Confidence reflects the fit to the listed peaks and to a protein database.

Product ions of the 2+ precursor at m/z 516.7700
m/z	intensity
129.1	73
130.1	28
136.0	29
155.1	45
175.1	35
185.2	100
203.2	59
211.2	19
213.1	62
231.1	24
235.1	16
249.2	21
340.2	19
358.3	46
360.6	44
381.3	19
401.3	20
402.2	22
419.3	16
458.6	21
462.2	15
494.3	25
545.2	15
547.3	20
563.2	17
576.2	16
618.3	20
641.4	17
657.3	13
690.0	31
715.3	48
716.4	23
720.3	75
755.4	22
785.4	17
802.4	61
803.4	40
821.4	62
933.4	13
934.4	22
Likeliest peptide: VMSPAQMLR - 0.99
Molecular formula: C43H77N13O12S2
Monoisotopic mass: 1031.5256 Da
Precursor error: -0.2 ppm
Matched intensity: 39%
Backbone bonds with an ion: 7 of 8
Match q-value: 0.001
Species: Xenopus laevis
Precursor neutral mass: 1031.525 Da
Stretches of unproven order: M7-L8
Assigned peaks: y1+ (175.1); a2+ (203.2); b2-H2O+ (213.1); b2+ (231.1); y6++ (358.3); y3-NH3+ or y7++ (402.2); y3+ (419.3); y4+ (547.3); y5+ (618.3); y6+ (715.3); y6+ M+1 (716.4); y7-NH3+ (785.4); y7+ (802.4); y7+ M+1 (803.4); y8+ (933.4)

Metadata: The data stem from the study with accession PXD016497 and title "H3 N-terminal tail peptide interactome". The sample was taken from Xenopus laevis. Sample conditions: material: egg extract; extract: biotinylated H3.3 N-terminal tail peptide pull-down, streptavidin beads. Cleavage enzyme: trypsin. Instrument: Orbitrap Fusion; fragmentation: HCD. The fragment scans are low resolution (about ±0.5 m/z).